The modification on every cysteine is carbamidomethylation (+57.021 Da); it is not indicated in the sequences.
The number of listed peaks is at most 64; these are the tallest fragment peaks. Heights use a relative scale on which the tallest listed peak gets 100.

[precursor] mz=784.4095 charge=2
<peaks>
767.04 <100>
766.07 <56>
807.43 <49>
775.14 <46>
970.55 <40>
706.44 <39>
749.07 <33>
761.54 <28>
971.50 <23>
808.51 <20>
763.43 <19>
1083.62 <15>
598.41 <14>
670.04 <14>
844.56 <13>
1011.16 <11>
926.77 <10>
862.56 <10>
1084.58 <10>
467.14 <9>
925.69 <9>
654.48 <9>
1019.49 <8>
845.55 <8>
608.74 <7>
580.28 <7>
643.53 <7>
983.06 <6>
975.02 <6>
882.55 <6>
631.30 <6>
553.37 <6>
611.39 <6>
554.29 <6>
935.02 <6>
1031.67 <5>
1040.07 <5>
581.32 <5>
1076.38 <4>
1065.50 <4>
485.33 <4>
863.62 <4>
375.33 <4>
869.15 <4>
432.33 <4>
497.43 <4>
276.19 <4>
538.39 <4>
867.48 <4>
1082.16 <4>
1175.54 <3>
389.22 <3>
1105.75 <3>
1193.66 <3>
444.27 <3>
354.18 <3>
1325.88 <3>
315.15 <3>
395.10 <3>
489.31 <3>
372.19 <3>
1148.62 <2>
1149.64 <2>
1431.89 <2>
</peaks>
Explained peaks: {"y2": 276.19, "y3": 375.33, "y4": 538.39, "y6": 706.44, "y7": 807.43, "y8": 970.55, "y9": 1083.62, "y12": 1325.88, "b5": 485.33, "b6": 598.41, "b7": 761.54, "b8": 862.56, "y12-H2O 2+": 654.48, "b5-H2O": 467.14, "b6-H2O": 580.28, "b8-H2O": 844.56, "b11-H2O": 1175.54, "p-H2O 2+": 775.14, "y7 iso1": 808.51, "b8 iso1": 863.62, "y8 iso1": 971.50, "y9 iso1": 1084.58}
Possible sequences:
1) LEGGQLYTPAYVTR (very high, 99%)
Modifications: none; Chemical formula: C71H110N18O22; Calculated mass: 1566.8042 Da; Mass error: +0.2 ppm; Backbone bonds with an ion: 8 of 13; Neutral mass: 1566.804 Da

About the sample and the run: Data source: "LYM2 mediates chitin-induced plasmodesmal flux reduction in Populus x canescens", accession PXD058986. Sample: Populus tremula x Populus alba. Conditions of this sample: strain: INRA 717-1B4; material: leaf; extract: chitin bead affinity pull-down, SDS-PAGE gel slice in-gel tryptic digest. The digesting enzyme was trypsin. The data come from LTQ Orbitrap Velos. The fragment scans are low resolution (about ±0.5 m/z).